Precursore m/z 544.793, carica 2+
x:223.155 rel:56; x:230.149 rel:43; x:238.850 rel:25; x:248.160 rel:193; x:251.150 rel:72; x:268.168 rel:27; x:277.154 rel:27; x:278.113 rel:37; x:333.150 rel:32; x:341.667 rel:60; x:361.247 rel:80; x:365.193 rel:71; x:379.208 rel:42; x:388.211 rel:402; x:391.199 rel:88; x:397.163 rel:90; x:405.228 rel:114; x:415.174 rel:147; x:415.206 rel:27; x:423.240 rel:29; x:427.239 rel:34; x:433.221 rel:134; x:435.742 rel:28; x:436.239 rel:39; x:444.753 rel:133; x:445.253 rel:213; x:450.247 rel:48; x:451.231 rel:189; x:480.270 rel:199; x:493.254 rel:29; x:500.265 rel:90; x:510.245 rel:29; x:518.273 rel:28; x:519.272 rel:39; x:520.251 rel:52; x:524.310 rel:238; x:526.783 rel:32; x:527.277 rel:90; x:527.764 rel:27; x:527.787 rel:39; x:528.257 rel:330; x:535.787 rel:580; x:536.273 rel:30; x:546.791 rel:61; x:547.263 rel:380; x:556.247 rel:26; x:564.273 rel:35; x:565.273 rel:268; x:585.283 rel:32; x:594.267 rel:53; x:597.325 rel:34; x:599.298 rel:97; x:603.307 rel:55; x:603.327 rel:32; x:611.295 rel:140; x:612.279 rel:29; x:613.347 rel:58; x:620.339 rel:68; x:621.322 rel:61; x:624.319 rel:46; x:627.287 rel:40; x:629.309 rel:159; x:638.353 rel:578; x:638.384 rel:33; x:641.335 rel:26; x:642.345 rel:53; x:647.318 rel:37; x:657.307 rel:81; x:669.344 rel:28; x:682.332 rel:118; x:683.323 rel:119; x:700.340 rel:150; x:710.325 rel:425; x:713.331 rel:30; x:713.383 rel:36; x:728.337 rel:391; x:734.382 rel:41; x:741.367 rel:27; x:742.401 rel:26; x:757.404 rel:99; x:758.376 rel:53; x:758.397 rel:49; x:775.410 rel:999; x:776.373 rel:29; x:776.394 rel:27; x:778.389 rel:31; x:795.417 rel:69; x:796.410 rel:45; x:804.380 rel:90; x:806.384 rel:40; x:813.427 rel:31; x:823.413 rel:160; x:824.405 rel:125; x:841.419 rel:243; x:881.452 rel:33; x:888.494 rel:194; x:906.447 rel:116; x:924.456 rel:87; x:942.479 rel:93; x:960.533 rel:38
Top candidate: EAIHNYLTK
How sure: firm, 99%
Could also be: none
PTMs: none
Molecular formula: C49H77N13O15
Theoretical neutral mass: 1087.5662 Da
Intensity explained: 70%
Precursor neutral mass: 1087.571 Da
Assigned peaks:
IH-CO internal: 223.155
y2-H2O: 230.149
y2: 248.160
IH internal: 251.150
YL internal: 277.154
NY internal: 278.113
y3: 361.247
IHN internal: 365.193
y6-H2O++: 379.208
y6++: 388.211
NYL internal: 391.199
HNY internal: 415.174
b4-H2O: 433.221
y7-H2O++: 435.742
y7-NH3++: 436.239
y7++: 444.753
b4: 451.231
y8++: 480.270
y4: 524.310
IHNY internal: 528.257
precursor-H2O++: 535.787
precursor-NH3++: 536.273
b5-H2O: 547.263
b5: 565.273
y5-H2O: 620.339
y5-NH3: 621.322
y5: 638.353
a6: 700.340
b6-H2O: 710.325
b6: 728.337
y6-H2O: 757.404
y6-NH3: 758.376
y6: 775.410
a7: 813.427
b7-H2O: 823.413
b7-NH3: 824.405
b7: 841.419
y7: 888.494
b8-H2O: 924.456
b8: 942.479

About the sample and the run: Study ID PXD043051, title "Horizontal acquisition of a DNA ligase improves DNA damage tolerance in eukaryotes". Organism of origin: Adineta vaga. Sample details: material: whole animal soluble protein extract. The proteins underwent trypsin digestion. Measurements were performed with timsTOF Pro as the instrument.